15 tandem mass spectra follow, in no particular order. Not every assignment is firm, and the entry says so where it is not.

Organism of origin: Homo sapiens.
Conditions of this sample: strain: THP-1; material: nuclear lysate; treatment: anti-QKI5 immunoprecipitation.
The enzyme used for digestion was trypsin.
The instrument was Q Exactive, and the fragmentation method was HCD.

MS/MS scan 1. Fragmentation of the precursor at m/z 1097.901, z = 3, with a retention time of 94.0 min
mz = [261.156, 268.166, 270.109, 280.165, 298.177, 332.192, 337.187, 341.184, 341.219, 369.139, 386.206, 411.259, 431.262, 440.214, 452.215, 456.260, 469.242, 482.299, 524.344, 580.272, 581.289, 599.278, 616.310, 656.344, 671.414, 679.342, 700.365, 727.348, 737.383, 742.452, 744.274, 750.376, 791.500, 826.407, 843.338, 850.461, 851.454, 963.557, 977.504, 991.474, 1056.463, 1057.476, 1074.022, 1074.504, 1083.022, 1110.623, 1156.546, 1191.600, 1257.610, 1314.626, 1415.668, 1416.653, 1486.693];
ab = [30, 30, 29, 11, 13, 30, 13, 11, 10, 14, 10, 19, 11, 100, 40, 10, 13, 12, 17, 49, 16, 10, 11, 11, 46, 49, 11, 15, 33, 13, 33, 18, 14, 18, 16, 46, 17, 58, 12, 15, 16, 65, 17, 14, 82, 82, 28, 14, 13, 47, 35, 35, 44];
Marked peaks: 261.16: y2 +NK, 332.19: y3 +A, 431.26: y4 +V, 1156.55: y10, 1314.63: y12 +TG, 1415.67: y13 +T, 270.11: b3 +GDP, 440.21: b5 +VA, 268.17: int PVA
Ranking:
#1 GDPVAPSVLLFPPSKEELTTGTAT[+79.9663]IVC[+57.0215]VANK - possible
#2 GDPVAPSVLLFPPSKEELTTGT[+79.9663]ATIVC[+57.0215]VANK - unlikely
The peaks do not settle the modification site.

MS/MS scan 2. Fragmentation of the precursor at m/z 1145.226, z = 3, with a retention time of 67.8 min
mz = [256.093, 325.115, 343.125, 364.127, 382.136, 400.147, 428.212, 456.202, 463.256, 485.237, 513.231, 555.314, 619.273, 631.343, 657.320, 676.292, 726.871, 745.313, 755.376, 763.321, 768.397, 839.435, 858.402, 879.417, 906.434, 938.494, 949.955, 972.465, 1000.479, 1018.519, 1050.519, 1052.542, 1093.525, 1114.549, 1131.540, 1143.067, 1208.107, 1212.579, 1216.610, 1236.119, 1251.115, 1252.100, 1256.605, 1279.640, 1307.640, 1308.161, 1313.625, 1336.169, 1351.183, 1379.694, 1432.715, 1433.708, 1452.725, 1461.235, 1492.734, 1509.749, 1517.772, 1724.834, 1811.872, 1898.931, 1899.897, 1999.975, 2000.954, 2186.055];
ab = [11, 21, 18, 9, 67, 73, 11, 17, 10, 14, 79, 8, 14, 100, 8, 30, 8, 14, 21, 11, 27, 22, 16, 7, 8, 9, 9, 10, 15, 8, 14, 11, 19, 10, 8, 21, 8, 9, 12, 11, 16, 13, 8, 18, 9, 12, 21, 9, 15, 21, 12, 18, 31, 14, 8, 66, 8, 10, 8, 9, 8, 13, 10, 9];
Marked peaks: -
Ranking: none found

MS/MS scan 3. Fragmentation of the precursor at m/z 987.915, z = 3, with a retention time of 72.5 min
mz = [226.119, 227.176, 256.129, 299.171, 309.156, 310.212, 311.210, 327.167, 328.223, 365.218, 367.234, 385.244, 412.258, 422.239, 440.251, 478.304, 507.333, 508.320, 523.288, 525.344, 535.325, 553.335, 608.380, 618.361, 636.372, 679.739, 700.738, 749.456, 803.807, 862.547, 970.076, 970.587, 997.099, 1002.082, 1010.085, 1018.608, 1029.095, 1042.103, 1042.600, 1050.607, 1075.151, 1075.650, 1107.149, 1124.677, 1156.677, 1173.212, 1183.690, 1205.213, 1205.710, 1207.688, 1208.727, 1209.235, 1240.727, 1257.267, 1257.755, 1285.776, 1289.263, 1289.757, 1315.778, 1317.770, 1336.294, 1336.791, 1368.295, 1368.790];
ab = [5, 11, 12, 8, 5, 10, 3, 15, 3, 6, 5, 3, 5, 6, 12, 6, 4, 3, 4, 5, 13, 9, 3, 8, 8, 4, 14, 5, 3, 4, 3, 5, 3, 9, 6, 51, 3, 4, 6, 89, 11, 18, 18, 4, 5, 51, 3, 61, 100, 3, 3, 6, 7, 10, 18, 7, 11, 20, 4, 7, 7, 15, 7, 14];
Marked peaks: -
Ranking: no confident match

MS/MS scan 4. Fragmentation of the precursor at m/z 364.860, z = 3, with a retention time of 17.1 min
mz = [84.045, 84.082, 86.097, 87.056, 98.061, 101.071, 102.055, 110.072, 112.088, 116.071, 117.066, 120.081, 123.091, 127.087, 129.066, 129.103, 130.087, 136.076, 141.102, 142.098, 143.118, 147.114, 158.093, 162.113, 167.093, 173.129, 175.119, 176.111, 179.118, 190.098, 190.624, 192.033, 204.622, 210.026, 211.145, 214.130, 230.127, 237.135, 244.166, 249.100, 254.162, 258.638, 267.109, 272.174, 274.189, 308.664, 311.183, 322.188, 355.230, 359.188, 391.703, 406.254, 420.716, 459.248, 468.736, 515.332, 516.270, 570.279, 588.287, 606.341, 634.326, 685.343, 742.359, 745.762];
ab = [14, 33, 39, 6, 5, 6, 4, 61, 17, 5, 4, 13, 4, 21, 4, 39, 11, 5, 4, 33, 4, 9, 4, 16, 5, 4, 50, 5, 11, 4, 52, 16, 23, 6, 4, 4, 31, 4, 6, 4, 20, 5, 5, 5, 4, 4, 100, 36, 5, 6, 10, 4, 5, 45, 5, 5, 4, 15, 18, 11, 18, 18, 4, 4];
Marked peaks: 175.12: y1 +R, 322.19: y2 +F, 459.25: y3 +H, 230.13: y3²⁺, 588.29: y4 +E, 685.34: y5 +P, 391.70: y6²⁺ +P, 214.13: b1 +[+57.0215]-R, 311.18: b2 +P, 204.62: b3²⁺ +P, 634.33: b5 +PE, 158.09: y1-NH3, 570.28: y4-H2O, 308.66: b5-H2O²⁺, 606.34: a5, 359.19: p-NH3³⁺, 249.10: int EH-H2O, 267.11: int EH, 84.05: immonium E-H2O, 102.06: immonium E, 110.07: immonium H, 112.09: immonium R-NH3, 120.08: immonium F
Ranking:
#1 [+57.0215]-RPPPEHFR - likely

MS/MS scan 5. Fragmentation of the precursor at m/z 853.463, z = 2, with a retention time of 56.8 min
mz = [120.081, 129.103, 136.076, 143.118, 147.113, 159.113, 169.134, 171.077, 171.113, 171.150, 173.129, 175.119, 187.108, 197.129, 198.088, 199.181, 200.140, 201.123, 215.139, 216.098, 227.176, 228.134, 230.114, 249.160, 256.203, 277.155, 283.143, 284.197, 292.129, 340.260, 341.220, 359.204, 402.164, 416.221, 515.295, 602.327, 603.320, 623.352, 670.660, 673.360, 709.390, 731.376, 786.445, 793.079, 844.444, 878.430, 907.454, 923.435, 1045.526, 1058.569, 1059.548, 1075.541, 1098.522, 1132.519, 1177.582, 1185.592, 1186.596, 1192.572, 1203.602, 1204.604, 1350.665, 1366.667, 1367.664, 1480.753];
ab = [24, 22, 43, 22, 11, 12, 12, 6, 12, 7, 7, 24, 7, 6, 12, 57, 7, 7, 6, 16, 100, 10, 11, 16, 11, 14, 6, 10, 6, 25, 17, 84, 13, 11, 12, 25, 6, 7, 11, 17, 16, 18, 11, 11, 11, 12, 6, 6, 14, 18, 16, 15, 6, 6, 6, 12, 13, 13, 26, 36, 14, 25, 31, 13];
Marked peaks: 175.12: y1 +R, 359.20: y3 +PS, 515.30: y5 +GV, 602.33: y6 +S, 731.38: y7 +Q[+0.9840], 844.44: y8 +L, 1045.53: y10 +SN, 1203.60: y12 +SA, 1366.67: y13 +Y, 227.18: b2 +LL, 340.26: b3 +I, 1185.59: y12-H2O, 199.18: a2, 169.13: int VP-CO, 197.13: int VP, 200.14: int NL-CO, 228.13: int NL, 249.16: int IY-CO, 277.16: int IY, 136.08: immonium Y, 1186.60: y12-H2O iso1, 1204.60: y12 iso1, 1367.66: y13 iso1
Ranking:
#1 LLIYSASNLQ[+0.9840]SGVPSR - confident
Calculated mass: 1704.9046 Da | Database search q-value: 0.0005

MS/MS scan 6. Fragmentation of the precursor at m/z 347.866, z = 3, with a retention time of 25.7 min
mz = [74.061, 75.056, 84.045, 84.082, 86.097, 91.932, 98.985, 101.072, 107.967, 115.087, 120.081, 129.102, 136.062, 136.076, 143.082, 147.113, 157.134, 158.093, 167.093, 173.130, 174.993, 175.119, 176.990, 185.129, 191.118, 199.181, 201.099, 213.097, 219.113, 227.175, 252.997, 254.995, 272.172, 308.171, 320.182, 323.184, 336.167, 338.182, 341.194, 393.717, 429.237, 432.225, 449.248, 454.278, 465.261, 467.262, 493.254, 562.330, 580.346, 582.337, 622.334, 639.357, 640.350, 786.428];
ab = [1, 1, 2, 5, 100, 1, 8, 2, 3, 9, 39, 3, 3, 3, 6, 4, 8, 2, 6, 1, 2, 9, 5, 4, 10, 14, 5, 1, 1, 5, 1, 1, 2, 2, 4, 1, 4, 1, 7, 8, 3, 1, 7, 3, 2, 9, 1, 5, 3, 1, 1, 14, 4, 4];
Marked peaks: 147.11: y1 +K, 74.06: y1²⁺, 341.19: y2 +H[+57.0215], 454.28: y3 +L, 582.34: y4 +Q, 639.36: y5 +G, 320.18: y5²⁺, 786.43: y6 +F, 393.72: y6²⁺, 429.24: y7²⁺ +A, 185.13: b2 +LA, 129.10: y1-H2O, 323.18: y2-H2O, 622.33: y5-NH3, 157.13: a2, 115.09: int AA-CO, 143.08: int AA, 191.12: int AF-CO, 219.11: int AF, 308.17: int LH[+57.0215], 493.25: int GQLH[+57.0215], 84.05: immonium Q-NH3, 84.08: immonium K-NH3, 86.10: immonium L/I, 101.07: immonium Q, 120.08: immonium F
Ranking:
#1 LAAFGQLH[+57.0215]K - probable
Calculated mass: 1040.5767 Da | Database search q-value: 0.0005

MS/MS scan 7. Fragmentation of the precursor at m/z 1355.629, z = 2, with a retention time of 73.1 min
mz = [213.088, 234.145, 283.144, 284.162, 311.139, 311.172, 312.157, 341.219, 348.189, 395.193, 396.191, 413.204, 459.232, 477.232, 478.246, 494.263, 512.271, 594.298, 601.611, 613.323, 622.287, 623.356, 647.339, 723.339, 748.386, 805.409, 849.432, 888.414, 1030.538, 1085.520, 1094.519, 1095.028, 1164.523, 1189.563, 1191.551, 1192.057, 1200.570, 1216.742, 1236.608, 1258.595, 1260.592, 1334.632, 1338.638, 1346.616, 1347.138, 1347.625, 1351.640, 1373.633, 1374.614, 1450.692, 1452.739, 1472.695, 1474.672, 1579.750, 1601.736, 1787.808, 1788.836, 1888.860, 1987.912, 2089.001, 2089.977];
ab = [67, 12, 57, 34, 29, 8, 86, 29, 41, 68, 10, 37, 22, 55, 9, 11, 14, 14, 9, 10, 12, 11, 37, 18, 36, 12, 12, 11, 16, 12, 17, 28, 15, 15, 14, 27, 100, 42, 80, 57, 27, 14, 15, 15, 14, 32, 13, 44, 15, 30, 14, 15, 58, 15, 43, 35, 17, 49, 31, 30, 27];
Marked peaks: 234.15: y2 +SK, 348.19: y3 +N, 477.23: y4 +E, 647.34: y6 +GI, 748.39: y7 +T, 849.43: y8 +T, 1236.61: y12, 1373.63: y13 +D[+21.9819], 1472.70: y14 +V, 1601.74: y15 +E, 1787.81: y16 +W, 1888.86: y17 +T, 1987.91: y18 +V, 2089.00: y19 +T, 1094.52: y20²⁺ +V, 1200.57: y22²⁺ +PD, 311.14: b2 +YF, 622.29: b5 +PDV, 723.34: b6 +T, 1474.67: b12, 1085.52: y20-H2O²⁺, 1191.55: y22-H2O²⁺, 1192.06: y22-NH3²⁺, 283.14: a2, 594.30: a5, 1346.62: p-H2O²⁺, 1347.14: p-NH3²⁺, 213.09: int PD, 312.16: int PDV, 413.20: int PDVT, 512.27: int PDVTV, 613.32: int PDVTVT, 1095.03: y20²⁺ iso1
Ranking:
#1 YFPDVTVTWEVDGTTQTTGIENSK, carrying a sodium ion in place of a proton (+21.982 Da) at an undetermined site - probable

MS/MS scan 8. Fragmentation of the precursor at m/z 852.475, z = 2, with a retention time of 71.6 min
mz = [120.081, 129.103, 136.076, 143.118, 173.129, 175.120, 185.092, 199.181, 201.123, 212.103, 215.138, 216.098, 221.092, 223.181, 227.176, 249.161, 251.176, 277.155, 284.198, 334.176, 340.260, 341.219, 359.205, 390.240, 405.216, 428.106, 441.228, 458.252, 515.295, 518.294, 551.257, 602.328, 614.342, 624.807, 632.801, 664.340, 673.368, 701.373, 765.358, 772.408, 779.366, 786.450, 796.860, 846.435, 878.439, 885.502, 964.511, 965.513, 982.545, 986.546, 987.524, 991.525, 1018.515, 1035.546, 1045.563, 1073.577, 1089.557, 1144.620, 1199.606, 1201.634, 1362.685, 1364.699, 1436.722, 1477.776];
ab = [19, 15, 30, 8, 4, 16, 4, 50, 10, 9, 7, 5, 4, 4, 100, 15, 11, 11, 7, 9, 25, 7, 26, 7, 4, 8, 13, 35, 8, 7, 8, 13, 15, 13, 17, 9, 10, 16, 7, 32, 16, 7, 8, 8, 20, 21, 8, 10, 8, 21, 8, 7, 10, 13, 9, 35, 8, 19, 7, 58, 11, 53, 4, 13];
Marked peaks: 175.12: y1 +R, 986.55: y9, 1073.58: y10 +S, 1144.62: y11 +A, 1201.63: y12 +G, 1364.70: y13 +Y, 1477.78: y14 +I, 227.18: b2 +LL, 340.26: b3 +I, 515.30: b10-NH3²⁺, 199.18: a2, 216.10: int GAS, 221.09: int YG, 249.16: int IY-CO, 277.16: int IY, 334.18: int IYG, 390.24: int LIY, 405.22: int IYGA, 136.08: immonium Y
Ranking:
#1 LLIYGASSR[+14.0157]ATGIPDR - unlikely
#2 LLIYGASILEDGVPSR with an M+1 precursor - unlikely
#3 LLIYGASSRATGIPD[+14.0157]R - unlikely

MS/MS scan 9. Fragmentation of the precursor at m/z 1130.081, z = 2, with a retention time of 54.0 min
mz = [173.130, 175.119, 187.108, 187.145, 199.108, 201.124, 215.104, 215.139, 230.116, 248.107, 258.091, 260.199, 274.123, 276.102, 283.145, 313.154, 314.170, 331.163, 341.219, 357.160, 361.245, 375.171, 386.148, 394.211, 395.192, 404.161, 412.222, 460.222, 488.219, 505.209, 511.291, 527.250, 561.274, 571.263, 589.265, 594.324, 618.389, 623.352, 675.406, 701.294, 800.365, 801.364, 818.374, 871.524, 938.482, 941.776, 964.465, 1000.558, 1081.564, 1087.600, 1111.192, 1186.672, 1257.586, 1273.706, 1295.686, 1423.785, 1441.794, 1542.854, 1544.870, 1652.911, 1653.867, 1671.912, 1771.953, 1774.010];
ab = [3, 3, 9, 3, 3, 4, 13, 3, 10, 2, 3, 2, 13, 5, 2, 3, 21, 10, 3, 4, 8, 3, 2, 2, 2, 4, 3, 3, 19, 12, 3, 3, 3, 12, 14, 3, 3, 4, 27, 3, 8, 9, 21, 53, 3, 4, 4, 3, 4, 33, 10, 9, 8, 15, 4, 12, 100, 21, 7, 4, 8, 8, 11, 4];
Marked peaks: -
Ranking: not identified

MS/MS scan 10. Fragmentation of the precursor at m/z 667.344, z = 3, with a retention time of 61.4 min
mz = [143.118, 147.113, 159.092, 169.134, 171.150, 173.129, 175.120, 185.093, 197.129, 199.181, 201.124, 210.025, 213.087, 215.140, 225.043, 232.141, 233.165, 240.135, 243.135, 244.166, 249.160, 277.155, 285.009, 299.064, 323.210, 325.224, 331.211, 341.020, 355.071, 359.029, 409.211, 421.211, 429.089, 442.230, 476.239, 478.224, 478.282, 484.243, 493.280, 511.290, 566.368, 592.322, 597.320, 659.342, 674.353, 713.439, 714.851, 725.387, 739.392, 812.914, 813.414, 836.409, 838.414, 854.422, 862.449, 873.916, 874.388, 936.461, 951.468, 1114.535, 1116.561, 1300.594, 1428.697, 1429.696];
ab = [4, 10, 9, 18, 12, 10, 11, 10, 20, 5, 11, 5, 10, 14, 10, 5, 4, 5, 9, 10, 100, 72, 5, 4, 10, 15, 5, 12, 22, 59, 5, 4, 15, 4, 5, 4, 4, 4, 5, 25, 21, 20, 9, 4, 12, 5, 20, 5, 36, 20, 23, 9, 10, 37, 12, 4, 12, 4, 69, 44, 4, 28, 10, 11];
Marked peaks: 175.12: y1 +R, 232.14: y2 +G, 331.21: y3 +V, 478.28: y4 +F, 592.32: y5 +N, 739.39: y6 +F, 854.42: y7 +D, 951.47: y8 +P, 476.24: y8²⁺, 1114.54: y9 +Y, 1300.59: y10 +E[+57.0215], 1428.70: y11 +K, 714.85: y11²⁺, 812.91: y13²⁺ +PV, 862.45: y14²⁺ +V, 277.16: b2 +LY, 836.41: y7-H2O, 249.16: a2, 169.13: int VP-CO, 185.09: int PD-CO, 197.13: int VP, 213.09: int PD, 325.22: int PVK, 511.29: int PVKE[+57.0215], 674.35: int PVKE[+57.0215]Y, 813.41: y13²⁺ iso1, 1429.70: y11 iso1
Ranking:
#1 LYVPVKE[+57.0215]YPDFNFVGR - probable
Calculated mass: 1999.0203 Da | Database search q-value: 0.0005

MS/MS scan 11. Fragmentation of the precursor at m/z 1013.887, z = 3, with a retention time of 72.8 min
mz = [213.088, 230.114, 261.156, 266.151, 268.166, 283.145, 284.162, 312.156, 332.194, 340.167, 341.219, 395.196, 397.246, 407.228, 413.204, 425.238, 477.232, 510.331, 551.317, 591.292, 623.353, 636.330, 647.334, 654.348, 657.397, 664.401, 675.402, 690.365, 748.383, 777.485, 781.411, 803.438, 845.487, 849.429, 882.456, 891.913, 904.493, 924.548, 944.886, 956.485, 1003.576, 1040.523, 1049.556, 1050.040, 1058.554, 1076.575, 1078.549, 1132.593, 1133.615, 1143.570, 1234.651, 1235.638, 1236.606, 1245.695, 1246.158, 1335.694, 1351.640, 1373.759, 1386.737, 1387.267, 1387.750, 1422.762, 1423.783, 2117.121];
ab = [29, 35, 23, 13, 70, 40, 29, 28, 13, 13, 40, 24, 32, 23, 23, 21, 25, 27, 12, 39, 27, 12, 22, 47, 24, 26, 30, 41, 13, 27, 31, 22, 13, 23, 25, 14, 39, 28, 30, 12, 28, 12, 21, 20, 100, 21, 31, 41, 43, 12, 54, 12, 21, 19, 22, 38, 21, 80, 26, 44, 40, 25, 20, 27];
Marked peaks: 261.16: y2 +NK, 332.19: y3 +A, 591.29: y5 +C[+57.0215]V, 690.37: y6 +V, 803.44: y7 +I, 904.49: y8 +T, 1076.58: y10 +TA, 1133.62: y11 +G, 1234.65: y12 +T, 1335.69: y13 +T, 1058.55: y20²⁺, 1386.74: y26²⁺, 268.17: b3 +PVA, 551.32: b6 +PSV, 664.40: b7 +L, 777.49: b8 +L, 924.55: b9 +F, 1049.56: y20-H2O²⁺, 1050.04: y20-NH3²⁺, 230.11: int GTA, 266.15: int PSV-H2O, 284.16: int PSV, 397.25: int PSVL, 510.33: int PSVLL, 657.40: int PSVLLF
Ranking:
#1 PVAPSVLLFPPSKEELTTGTATIVC[+57.0215]VANK - confident
Calculated mass: 3038.6362 Da | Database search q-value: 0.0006

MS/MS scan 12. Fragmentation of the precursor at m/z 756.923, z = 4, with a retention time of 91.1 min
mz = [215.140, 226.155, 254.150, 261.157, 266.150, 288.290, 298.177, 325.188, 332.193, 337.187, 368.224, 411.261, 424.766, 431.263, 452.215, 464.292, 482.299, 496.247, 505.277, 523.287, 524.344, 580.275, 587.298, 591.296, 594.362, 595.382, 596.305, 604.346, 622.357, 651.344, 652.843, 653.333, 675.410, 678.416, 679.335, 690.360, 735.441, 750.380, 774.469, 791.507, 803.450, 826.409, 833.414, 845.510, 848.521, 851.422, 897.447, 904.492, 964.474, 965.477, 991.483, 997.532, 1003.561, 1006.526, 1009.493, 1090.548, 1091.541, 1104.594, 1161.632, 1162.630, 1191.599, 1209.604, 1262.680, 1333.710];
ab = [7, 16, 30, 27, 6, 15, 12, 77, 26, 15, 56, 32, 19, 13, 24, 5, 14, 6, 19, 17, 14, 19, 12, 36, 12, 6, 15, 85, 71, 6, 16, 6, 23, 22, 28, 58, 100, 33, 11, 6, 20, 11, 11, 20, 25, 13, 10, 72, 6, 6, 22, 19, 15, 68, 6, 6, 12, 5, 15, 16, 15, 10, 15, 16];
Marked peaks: 261.16: y2 +NK, 332.19: y3 +A, 431.26: y4 +V, 591.30: y5 +C[+57.0215], 690.36: y6 +V, 803.45: y7 +I, 904.49: y8 +T
Ranking:
#1 ATLAPTVLIFPPSPAELATGTATIVC[+57.0215]VANK with an M+1 precursor - probable
Calculated mass: 3022.6413 Da | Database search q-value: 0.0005

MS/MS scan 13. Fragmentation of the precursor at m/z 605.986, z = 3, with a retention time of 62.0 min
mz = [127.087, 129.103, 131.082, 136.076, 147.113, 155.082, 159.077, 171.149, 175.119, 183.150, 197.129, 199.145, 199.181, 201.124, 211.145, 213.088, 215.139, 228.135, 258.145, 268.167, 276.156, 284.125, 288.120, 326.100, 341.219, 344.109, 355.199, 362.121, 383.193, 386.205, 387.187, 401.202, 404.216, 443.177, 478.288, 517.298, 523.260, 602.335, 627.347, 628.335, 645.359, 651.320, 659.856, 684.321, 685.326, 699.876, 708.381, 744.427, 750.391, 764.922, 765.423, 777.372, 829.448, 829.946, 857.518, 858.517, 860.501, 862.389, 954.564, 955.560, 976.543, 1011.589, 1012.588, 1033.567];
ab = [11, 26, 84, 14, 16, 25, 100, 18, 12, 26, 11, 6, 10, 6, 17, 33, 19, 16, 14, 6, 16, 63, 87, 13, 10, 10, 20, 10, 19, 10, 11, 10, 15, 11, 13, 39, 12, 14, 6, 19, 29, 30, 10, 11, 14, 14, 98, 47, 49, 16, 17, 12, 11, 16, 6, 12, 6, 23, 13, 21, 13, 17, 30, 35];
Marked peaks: -
Ranking: not identified

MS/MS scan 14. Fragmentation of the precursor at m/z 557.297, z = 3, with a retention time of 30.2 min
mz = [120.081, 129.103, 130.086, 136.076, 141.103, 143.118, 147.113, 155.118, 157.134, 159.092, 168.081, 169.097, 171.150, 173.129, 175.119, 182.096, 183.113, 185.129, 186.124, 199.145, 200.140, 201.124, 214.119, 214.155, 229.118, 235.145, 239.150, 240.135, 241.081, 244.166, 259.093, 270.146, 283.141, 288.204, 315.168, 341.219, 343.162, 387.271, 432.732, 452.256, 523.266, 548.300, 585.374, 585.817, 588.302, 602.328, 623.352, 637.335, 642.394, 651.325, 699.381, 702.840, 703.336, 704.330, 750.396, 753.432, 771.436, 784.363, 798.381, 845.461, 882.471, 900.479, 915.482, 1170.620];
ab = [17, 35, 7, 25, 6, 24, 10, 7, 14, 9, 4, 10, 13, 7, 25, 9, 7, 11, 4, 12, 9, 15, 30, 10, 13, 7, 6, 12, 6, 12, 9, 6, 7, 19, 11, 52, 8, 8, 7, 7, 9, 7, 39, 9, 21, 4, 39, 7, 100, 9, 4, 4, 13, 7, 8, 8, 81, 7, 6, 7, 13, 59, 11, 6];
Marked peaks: 147.11: y1 +K, 244.17: y2 +P, 341.22: y3 +P, 235.15: y4²⁺ +Q, 623.35: y6 +PG, 1170.62: y10, 585.82: y10²⁺, 129.10: y1-H2O, 130.09: y1-NH3, 452.26: y4-NH3, 136.08: immonium Y, 159.09: immonium W
Ranking:
#1 ELAWYQQKPGQPPK - likely

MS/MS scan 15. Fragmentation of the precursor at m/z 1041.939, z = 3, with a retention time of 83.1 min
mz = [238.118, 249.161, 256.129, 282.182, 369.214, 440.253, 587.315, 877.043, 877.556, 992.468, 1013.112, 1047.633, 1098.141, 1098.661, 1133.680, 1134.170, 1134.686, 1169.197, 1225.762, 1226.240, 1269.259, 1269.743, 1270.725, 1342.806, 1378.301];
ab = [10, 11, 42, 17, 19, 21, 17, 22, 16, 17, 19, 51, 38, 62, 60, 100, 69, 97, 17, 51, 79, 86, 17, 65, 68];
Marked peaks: 877.04: y17²⁺, 1047.63: y21²⁺, 1098.14: y22²⁺ +T, 1133.68: y23²⁺ +A, 1169.20: y24²⁺ +A, 1269.26: y26²⁺ +SL, 1342.81: y27²⁺ +F, 1378.30: y28²⁺ +A, 256.13: b3 +SPA, 369.21: b4 +L, 440.25: b5 +A, 587.32: b6 +F, 238.12: b3-H2O, 282.18: int PAL
Ranking:
#1 SPALAFSLAATAQAAPR[+14.0157]IITGPAPVLPPAALR - unlikely